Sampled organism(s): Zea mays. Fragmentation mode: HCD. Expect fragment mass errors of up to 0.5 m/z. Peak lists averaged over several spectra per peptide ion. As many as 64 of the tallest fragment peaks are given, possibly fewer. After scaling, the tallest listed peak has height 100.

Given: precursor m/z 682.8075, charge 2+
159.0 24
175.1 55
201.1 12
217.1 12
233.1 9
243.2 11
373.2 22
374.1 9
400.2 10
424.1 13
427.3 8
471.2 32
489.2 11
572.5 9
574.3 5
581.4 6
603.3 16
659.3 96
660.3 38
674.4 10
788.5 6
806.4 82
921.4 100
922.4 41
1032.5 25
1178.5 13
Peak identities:
159.0	a2
175.1	y1
400.2	y3-NH3
471.2	y4-NH3
659.3	y6
660.3	y6 M+1
788.5	y7-H2O
806.4	y7
921.4	y8
922.4	y8 M+1
1032.5	y9-NH3
1178.5	y10
Hits:
1) ADEQDFGNALER [good, 90%]
Modifications: none
Formula: C56H85N17O23
Explained intensity: 77%
Backbone bonds with an ion: 5 of 11